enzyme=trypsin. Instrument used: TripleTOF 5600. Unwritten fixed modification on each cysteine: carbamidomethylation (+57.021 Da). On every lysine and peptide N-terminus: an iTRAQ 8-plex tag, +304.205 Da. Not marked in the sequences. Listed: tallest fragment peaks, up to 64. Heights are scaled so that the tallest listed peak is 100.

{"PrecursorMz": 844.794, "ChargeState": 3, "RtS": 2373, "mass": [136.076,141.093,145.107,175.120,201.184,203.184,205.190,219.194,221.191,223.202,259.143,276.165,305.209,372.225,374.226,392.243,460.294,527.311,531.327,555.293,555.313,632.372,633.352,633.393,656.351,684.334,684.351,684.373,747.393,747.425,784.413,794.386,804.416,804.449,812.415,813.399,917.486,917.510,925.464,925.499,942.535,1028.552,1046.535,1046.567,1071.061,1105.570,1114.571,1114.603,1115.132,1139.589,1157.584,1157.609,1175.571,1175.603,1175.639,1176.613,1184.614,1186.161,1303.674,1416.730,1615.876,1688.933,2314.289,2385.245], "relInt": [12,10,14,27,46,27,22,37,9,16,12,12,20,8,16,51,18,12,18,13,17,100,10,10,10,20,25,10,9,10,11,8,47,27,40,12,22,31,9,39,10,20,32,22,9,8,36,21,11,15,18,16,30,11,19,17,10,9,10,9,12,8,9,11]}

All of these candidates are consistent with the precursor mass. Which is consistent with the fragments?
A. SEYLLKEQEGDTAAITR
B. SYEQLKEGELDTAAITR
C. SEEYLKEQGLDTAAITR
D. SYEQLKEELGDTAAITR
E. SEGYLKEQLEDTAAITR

D
Matched b and y ions stand at 10 for A, 15 for B, 11 for C, 18 for D and 8 for E.

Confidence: high
Identified fragments:
175.12,y1
276.17,y2
460.29,y4
531.33,y5
632.37,y6
747.39,y7
804.42,y8
917.51,y9
1046.54,y10
1175.60,y11
804.45,y12++
1071.06,y16++
392.24,b1
555.31,b2
684.35,b3
812.42,b4
925.50,b5
1615.88,b8
259.14,y2-NH3
372.23,y3-NH3
1028.55,y10-H2O
1157.58,y11-H2O
794.39,b4-H2O
527.31,a2
656.35,a3
784.41,a4
136.08,imm(Y)